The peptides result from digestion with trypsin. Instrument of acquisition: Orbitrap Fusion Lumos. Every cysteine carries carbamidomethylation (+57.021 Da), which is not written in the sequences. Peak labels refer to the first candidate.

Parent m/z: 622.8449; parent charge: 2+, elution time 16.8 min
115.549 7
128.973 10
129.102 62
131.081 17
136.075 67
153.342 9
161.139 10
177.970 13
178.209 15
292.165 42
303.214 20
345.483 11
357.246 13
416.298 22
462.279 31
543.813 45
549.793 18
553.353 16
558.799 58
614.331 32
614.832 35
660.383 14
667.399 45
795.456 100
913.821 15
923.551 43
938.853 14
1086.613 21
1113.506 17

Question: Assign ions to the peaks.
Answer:
mz,ion
303.21,y2 +RK
416.30,y3 +L
553.35,y4 +H
667.40,y5 +N
795.46,y6 +Q
923.55,y7 +K
462.28,y7^2
1086.61,y8 +Y
543.81,y8^2
549.79,b9^2
129.10,y1-18
131.08,a2
614.33,precursor-17^2
292.17,int(YK)
136.08,Y immonium
614.83,precursor-17^2 13C

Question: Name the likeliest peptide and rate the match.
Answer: SAYKQNHLRK
Probability: 99%
Not ruled out: none

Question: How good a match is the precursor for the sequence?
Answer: The calculated m/z is 622.8466, so the error is -2.7 ppm.

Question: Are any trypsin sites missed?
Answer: Count: 2. Location: after K4 and R9.